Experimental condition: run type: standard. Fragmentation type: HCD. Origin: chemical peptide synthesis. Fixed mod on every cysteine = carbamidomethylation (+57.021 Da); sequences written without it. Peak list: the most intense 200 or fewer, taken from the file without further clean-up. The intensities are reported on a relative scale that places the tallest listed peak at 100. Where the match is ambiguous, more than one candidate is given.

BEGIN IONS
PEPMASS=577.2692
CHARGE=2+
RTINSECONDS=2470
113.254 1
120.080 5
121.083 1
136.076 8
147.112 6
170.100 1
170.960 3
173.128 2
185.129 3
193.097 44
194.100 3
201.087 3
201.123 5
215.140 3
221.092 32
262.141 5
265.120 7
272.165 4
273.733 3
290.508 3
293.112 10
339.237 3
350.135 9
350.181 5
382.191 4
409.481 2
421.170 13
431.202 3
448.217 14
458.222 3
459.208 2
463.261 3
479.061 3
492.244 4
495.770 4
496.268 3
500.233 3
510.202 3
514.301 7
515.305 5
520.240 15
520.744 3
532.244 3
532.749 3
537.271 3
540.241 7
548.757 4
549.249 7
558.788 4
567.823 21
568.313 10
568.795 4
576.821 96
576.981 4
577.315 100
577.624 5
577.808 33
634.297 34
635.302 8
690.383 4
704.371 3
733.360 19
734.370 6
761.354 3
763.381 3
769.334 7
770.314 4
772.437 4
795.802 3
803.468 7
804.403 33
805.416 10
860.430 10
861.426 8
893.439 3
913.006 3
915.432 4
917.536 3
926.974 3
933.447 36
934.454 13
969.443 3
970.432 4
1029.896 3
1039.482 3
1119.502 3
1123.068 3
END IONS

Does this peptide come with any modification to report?
None to report.

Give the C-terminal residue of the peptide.
K, that is, lysine.

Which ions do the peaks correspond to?
147.112 y1 +K, 262.141 y2 +D, 448.217 y3 +W, 634.297 y4 +W, 733.360 y5 +V, 804.403 y6 +A, 933.447 y7 +E, 548.757 y8^2 +Y, 221.092 b2 +GY, 350.135 b3 +E, 421.170 b4 +A, 520.240 b5 +V, 915.432 y7-H2O, 458.222 y7-H2O^2, 540.241 y8-NH3^2, 193.097 a2, 492.244 a5, 201.087 int. EA, 265.120 int. YE-CO, 293.112 int. YE, 136.076 imm Y, 194.100 a2+i, 635.302 y4+i, 734.370 y5+i, 934.454 y7+i

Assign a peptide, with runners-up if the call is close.
GYEAVWWDK (prob. 99%)

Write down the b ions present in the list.
b2, b3, b4 and b5.

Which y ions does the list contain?
y1, y2, y3, y4, y5, y6, y7 and y8.

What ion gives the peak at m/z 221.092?
m/z 221.092 represents b2, namely the first 2 residues (GY), charge 1+.

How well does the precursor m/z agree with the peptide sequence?
With a calculated m/z of 577.2693, the error comes to -0.1 ppm.